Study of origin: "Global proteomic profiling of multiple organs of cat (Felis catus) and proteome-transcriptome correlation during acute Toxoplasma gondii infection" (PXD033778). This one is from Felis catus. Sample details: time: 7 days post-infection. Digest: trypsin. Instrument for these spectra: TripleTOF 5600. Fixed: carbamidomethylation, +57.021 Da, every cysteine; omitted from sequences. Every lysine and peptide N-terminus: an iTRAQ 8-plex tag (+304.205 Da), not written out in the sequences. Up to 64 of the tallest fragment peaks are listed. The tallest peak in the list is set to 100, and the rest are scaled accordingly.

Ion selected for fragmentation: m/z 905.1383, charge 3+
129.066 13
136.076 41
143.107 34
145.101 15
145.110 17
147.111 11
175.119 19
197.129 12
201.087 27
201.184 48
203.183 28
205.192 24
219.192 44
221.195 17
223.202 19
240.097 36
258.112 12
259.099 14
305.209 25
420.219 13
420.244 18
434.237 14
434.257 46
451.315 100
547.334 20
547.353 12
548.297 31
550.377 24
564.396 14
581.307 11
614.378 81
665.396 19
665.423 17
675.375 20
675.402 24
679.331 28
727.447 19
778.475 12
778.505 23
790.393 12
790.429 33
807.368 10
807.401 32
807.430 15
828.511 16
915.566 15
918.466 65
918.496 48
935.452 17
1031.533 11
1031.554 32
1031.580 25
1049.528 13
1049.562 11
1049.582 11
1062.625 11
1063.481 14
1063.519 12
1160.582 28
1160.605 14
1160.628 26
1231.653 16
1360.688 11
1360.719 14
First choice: ELQDQLEAEQYFSTLYK
Posterior probability: 99%
Elemental formula: C109[13C]14H189N27[15N]2O39
Monoisotopic mass: 2712.4108 Da
Matched intensity: 32%
Observed mass: 2712.393 Da
Order not fixed by the main ion series: Q10-Y11, F12-S13, T14-L15
Peak assignments:
451.315	y1+
614.378	y2+
918.496	b5+
434.257	b1+
136.076	immonium Y
790.429	b4+
1031.580	b6+
675.402	b3+
547.334	b2+
828.511	y4+
1231.653	b8+
1160.605	b7+
1062.625	y6+
1360.688	b9+